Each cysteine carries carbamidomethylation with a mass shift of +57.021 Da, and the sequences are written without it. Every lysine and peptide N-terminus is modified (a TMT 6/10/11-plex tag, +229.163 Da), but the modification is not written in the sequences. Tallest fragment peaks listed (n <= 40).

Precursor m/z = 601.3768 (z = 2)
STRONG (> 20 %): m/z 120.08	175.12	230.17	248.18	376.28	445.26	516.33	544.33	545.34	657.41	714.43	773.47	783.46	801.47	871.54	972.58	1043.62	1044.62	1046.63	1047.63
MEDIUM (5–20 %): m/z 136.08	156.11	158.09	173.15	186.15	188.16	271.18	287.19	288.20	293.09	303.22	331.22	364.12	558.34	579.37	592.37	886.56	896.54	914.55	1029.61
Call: TNVLGSILR
Chance of being right: 99%
PTMs: only the fixed ones
Molecular formula: C50[13C]4H97N14[15N]O15
Precursor error: -0.2 ppm
Intensity explained: 60%
Cleavages seen: 8 of 8
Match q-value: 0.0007
From protein: Asparaginyl-tRNA synthetase (NARS2, Q96I59)
Organism: Homo sapiens
Observed mass: 1200.739 Da
Order not shown by the fragments: none
Interpreted peaks:
* 158.09 = y1-NH3
* 175.12 = y1
* 230.17 = whole tag
* 271.18 = y2-NH3
* 288.20 = y2
* 303.22 = a1
* 331.22 = b1
* 445.26 = b2
* 516.33 = a3
* 544.33 = b3
* 545.34 = y5
* 592.37 = parent-H2O++
* 657.41 = b4
* 714.43 = b5
* 773.47 = a6
* 783.46 = b6-H2O
* 801.47 = b6
* 871.54 = y8
* 886.56 = a7
* 896.54 = b7-H2O
* 914.55 = b7

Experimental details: The sample comes from Homo sapiens. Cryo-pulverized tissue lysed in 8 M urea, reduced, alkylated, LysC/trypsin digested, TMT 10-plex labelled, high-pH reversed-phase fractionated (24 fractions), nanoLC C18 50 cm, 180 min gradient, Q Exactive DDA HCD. Sample details: material: lung tissue; clinical group: never-smoker lung adenocarcinoma without EGFR or ALK alteration; extract: tryptic peptides, high-pH reversed-phase fraction, global proteome; fraction: 22. The proteins had been digested by trypsin. These are HCD spectra acquired on Q Exactive.